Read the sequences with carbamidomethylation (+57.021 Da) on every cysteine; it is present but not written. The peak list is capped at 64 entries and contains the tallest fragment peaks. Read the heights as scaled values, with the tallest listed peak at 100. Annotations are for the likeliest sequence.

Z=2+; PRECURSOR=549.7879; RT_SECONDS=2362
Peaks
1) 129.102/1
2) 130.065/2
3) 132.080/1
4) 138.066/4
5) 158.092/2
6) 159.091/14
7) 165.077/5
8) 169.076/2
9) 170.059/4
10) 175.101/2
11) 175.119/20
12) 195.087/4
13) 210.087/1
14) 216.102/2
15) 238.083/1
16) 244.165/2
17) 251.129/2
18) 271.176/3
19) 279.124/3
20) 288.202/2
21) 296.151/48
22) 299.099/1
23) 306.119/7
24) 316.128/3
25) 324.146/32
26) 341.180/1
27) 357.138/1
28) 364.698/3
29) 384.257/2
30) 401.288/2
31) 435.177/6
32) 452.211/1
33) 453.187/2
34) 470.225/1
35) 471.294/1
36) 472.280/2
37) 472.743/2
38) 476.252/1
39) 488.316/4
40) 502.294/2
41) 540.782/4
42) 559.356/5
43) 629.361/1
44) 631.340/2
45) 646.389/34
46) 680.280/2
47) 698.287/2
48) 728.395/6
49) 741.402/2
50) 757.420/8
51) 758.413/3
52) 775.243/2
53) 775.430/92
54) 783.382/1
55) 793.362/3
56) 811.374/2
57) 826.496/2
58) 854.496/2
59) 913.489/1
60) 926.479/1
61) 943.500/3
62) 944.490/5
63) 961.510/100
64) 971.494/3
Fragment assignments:
158.09: y1-NH3
159.09: W immonium
175.12: y1
271.18: y2-NH3
288.20: y2
296.15: a2
316.13: internal WE
324.15: b2
384.26: y3-NH3
401.29: y3
435.18: b3-H2O
453.19: b3
471.29: y4-NH3
472.74: y8-NH3²⁺
488.32: y4
540.78: prec-H2O²⁺
559.36: y5
629.36: y6-NH3
646.39: y6
680.28: b6-H2O
698.29: b6
757.42: y7-H2O
758.41: y7-NH3
775.43: y7
783.38: a7
793.36: b7-H2O
811.37: b7
943.50: y8-H2O
944.49: y8-NH3
961.51: y8
Likeliest peptide: HWESASLLR
Estimated probability: 99%
Elemental formula: C49H75N15O14
Monoisotopic mass: 1097.5618 Da
Cleavages seen: 8 of 8
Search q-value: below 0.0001
Protein's organism: Homo sapiens
Measured neutral mass: 1097.561 Da
Order not fixed by the main ion series: none

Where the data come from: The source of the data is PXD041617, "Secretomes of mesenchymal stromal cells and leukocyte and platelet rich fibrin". Derived from Homo sapiens. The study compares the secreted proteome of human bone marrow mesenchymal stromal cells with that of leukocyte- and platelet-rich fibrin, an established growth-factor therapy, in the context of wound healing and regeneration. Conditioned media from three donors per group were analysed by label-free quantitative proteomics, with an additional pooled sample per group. Recorded for this sample: material: L-PRF conditioned medium; extract: conditioned medium, 3 kDa ultrafiltration. Proteolysis: trypsin. Data were collected with HCD fragmentation on LTQ Orbitrap Elite.